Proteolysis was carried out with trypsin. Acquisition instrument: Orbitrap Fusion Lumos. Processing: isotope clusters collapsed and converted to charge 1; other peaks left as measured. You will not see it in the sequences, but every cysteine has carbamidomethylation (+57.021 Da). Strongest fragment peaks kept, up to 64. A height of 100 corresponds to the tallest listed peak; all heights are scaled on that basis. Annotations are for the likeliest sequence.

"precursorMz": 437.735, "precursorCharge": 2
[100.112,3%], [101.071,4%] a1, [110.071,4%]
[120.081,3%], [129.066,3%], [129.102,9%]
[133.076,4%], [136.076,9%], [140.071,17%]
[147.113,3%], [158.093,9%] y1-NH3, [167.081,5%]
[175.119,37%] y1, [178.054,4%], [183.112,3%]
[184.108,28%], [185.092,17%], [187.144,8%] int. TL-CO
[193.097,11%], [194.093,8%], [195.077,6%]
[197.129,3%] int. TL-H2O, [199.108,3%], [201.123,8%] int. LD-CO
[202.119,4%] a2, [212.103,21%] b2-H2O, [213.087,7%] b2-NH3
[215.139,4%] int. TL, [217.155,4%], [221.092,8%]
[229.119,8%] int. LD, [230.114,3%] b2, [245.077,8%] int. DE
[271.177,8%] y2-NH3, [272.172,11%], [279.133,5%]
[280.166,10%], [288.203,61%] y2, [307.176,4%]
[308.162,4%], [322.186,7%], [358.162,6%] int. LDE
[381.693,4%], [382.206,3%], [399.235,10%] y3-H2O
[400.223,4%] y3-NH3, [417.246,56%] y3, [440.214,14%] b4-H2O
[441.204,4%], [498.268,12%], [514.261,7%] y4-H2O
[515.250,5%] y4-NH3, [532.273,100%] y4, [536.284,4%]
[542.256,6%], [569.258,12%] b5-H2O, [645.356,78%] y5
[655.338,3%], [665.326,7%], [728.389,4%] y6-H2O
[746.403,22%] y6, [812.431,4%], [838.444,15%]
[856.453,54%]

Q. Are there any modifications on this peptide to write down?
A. The answer is no.

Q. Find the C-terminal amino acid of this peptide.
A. R (arginine).

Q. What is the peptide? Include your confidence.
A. QTLDELR [99%]

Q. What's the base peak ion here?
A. m/z 532.273 is labelled y4, which refers to the last 4 residues (DELR), charge 1+.

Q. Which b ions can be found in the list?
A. b2.

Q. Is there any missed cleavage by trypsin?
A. No, none.

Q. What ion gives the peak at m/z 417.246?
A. The signal at m/z 417.246 corresponds to y3, namely the last 3 residues (ELR), charge 1+.